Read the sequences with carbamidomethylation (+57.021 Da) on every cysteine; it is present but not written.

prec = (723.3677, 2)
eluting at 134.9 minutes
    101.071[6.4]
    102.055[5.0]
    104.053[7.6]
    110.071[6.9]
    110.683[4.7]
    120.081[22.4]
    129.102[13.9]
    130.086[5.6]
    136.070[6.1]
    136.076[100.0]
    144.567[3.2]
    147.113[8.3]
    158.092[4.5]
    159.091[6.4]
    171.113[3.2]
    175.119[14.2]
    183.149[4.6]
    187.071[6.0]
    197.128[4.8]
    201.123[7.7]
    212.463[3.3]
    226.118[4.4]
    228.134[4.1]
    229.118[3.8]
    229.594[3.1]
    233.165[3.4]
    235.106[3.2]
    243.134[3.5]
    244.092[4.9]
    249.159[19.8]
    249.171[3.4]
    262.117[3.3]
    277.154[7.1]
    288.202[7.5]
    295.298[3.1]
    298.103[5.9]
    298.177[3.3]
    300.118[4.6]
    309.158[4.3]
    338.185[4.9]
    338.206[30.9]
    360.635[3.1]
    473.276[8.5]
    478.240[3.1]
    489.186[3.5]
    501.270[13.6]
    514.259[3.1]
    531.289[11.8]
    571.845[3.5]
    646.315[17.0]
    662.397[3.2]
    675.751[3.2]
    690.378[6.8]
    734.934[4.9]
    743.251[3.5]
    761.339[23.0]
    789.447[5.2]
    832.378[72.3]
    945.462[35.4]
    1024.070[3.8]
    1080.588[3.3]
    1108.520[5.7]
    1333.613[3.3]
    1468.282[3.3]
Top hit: (pyro)-QILYIADDNEIR (99%)
Chemical formula: C64H100N16O22
Explained intensity: 66%
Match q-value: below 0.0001
Protein: Low density lipoprotein receptor-related protein 1Ab (LOC127376798, A0A8C4EJQ8)
Protein positions: 3871-3882
Taxon: Dicentrarchus labrax
Observed mass: 1444.721 Da
Order not fixed by the main ion series: Q1-L3, N9-E10
Fragment matches: imm. Q 101.071; imm. E 102.055; imm. Y 136.076; y1-NH3 158.092; y1 175.119; internal-AD 187.071; a2 197.128; internal-EI 243.134; internal-NE 244.092; internal-LY-CO 249.159; internal-LY 277.154; y2 288.202; b3 338.206; a4 473.276; b4 501.270; y4-NH3 514.259; y4 531.289; y5 646.315; y6 761.339; y7 832.378; y8 945.462; y9 1108.520

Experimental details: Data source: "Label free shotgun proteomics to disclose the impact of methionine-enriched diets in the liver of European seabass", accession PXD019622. Sample organism: Dicentrarchus labrax. Conditions of this sample: material: liver; time: 85 days of feeding. Protease for the digest: trypsin. Acquisition instrument: Q Exactive.